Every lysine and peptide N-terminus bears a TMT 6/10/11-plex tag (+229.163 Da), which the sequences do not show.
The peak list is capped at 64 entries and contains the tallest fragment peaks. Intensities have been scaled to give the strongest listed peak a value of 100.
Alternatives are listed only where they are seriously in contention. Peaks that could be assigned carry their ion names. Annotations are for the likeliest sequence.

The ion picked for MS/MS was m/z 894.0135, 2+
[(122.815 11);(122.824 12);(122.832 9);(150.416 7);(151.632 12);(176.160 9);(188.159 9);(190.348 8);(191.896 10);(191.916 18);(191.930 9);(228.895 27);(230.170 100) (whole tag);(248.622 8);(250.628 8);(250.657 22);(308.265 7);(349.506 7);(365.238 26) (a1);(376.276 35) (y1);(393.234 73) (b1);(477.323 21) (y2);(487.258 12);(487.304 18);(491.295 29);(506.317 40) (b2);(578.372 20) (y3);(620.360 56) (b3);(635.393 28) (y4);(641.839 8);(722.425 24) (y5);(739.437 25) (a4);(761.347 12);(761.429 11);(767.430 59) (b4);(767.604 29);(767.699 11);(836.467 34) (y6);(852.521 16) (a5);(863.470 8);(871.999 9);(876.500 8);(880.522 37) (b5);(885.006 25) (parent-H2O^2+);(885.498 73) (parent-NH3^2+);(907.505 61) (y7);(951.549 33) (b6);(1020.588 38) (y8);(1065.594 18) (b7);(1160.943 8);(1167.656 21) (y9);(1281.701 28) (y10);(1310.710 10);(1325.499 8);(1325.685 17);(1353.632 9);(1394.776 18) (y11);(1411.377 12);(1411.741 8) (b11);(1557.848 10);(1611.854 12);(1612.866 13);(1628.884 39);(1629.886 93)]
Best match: YLNFLANSGTTK
Match probability: 99%
Modified residues: only the fixed ones
Molecular formula: C76[13C]8H133N17[15N]2O23
Intensity explained: 61%
Backbone bonds with an ion: 11 of 11
From protein: Redox-sensing transcriptional repressor Rex (rex, A0A0J6UAS5)
Residues: 20-31
Residues whose order the peaks leave open: none

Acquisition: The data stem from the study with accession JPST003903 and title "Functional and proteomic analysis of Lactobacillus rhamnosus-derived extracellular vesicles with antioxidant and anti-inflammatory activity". Taxon: Lacticaseibacillus rhamnosus. The study compares the proteomes of naturally secreted extracellular vesicles (EVs) and artificially generated cell-derived vesicles (CDVs) from a water kefir isolate of Lactobacillus rhamnosus. The vesicle types were also compared in antioxidant and anti-inflammatory cell assays. Six samples were TMT 6-plex labelled and pooled into one LC-MS/MS run. Conditions of this sample: strain: BS-Pro-8 (KCTC 15876BP); material: bacterial vesicles (extracellular vesicles and cell-derived vesicles, pooled); method: TMT 6-plex, nano-LC C18, Orbitrap Exploris 480; tmt channels: extracellular vesicles and cell-derived vesicles. Peptides were generated by digestion with trypsin. These are HCD spectra.